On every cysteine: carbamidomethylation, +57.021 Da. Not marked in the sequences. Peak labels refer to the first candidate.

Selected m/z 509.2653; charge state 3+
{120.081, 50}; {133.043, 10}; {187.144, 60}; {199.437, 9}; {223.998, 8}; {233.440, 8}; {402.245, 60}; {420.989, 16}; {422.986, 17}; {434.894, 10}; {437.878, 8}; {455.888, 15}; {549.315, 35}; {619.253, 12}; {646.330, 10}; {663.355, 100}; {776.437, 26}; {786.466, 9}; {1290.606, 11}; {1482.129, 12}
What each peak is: 402.245 [y4+]; 549.315 [y5+]; 663.355 [y6+]; 776.437 [y7+]; 646.330 [y6-NH3+]; 619.253 [b5-H2O+]; 187.144 [a2+]; 120.081 [immonium F]; 133.043 [immonium C(cam)]
Best hit: TIDFCLLNFGGIR
Estimated confidence: 0.90
Modifications: only the fixed ones; Theoretical neutral mass: 1524.7759 Da; Bonds covered: 4 of 12; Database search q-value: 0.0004; Protein's organism: Flavobacterium johnsoniae; Neutral mass: 1524.774 Da

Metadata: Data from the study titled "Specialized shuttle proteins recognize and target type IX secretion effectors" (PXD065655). Species sampled: Flavobacterium johnsoniae. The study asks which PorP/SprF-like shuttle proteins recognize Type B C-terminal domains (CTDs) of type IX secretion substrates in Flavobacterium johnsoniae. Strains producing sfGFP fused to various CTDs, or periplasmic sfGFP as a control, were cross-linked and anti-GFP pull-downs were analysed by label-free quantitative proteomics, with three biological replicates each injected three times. Recorded for this sample: strain: CJ1827 (streptomycin-resistant derivative of ATCC 17061); material: cell lysate; medium: Casitone Yeast Extract (CYE); extract: anti-GFP co-immunoprecipitation after DSSO cross-linking. Protein cleavage by trypsin. The experiment used Q Exactive Plus as its mass spectrometer. Fragment peaks have been charge-reduced to 1+ wherever their charge could be determined.